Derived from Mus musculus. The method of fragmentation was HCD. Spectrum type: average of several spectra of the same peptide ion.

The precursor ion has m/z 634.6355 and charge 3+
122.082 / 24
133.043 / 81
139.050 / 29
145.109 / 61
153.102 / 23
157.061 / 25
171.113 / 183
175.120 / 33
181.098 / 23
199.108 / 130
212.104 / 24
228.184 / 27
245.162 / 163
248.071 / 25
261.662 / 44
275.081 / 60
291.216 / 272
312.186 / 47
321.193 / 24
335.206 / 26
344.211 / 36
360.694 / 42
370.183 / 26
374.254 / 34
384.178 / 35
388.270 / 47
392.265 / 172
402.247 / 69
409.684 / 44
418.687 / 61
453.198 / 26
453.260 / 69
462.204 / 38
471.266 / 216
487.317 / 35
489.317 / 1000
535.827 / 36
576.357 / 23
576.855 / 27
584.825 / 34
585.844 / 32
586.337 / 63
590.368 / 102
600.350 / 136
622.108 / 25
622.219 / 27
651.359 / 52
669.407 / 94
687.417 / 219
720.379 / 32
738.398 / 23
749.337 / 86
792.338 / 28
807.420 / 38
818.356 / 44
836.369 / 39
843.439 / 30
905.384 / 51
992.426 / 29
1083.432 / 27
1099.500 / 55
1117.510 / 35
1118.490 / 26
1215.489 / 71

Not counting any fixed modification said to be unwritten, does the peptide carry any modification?
Yes, the peptide has an iTRAQ 4-plex tag on the N-terminus, phosphorylation on S4, carbamidomethylation on C9 and an iTRAQ 4-plex tag on K15.

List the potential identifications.
1. [iTRAQ4plex]-LGSS[Phospho]PTSSC[Carbamidomethyl]NPTPTK[iTRAQ4plex], probability 95%

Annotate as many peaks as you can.
y3 = 489.317 | y1 = 291.216 | y5 = 687.417 | b4-98 = 471.266 | int. PT-28 = 171.113 | y2 = 392.265 | y3^2 = 245.162 | int. PT = 199.108 | y4 = 590.368 | y5-18 = 669.407 | b6-18 = 749.337 | C(cam) immonium = 133.043 | b10 = 1215.489 | b3 = 402.247 | whole tag = 145.109 | int. C[Carbamidomethyl]N = 275.081 | b7-18 = 836.369 | y5^2 = 344.211 | b10-98 = 1117.510 | a3 = 374.254 | b8-98 = 843.439 | b9-18 = 1083.432 | y5-18^2 = 335.206 | int. SC[Carbamidomethyl] = 248.071 | int. NP = 212.104 | int. PT-18 = 181.098

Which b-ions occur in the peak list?
b3 and b10.

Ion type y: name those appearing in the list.
y1, y2, y3, y4 and y5.

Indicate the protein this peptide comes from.
Cytospin-B (Specc1, Q5SXY1), residues 130 to 144.